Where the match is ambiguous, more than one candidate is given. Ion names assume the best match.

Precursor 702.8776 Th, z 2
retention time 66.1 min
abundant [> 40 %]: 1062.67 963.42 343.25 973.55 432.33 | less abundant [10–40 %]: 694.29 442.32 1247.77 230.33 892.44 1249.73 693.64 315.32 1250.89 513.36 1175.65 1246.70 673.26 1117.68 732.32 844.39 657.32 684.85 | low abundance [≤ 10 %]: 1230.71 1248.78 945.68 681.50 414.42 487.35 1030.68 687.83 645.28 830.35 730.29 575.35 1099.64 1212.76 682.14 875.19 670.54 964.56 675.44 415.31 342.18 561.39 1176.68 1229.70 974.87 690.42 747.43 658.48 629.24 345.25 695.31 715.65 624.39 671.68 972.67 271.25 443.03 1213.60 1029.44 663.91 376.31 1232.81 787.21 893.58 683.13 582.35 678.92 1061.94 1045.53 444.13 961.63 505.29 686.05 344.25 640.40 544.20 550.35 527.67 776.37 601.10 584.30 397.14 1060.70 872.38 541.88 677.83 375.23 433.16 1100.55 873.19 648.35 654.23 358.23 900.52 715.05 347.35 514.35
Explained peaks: y3 +SLR (375.23), y4 +G (432.33), y5 +E (561.39), y6 +N (675.44), y7 +G (732.32), y8 +C[+57.0215] (892.44), y9 +A (963.42), y10 +V (1062.67), b1 +[+229.1629]-I (343.25), b2 +V (442.32), b3 +A (513.36), b4 +C[+57.0215] (673.26), b5 +G (730.29), b6 +N (844.39), b7 +E (973.55), b9 +GS (1117.68), b10 +L (1230.71), y2-NH3 (271.25), y6-H2O (657.32), b9-H2O (1099.64), b10-H2O (1212.76), a1 (315.32), a2 (414.42), prec-H2O^2 (694.29), y4 13C (433.16), b3 13C (514.35), y6-H2O 13C (658.48), y8 13C (893.58), y9 13C (964.56)
Call: [+229.1629]-IVAC[+57.0215]GNEGSLR, almost certain, 99%
Modifications: a TMT 6/10/11-plex tag on the N-terminus and carbamidomethylation on C4
Matched intensity: 59%
Species: Paratrimastix pyriformis

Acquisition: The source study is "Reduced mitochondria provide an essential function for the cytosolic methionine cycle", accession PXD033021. Biological source: Paratrimastix pyriformis. Experimental condition: material: cells; tmt channels: differential centrifugation subcellular fractions (LOPIT). Digestion: trypsin. Setup: Orbitrap Fusion, CID. Fragment masses are of low resolution, good to about 0.5 m/z.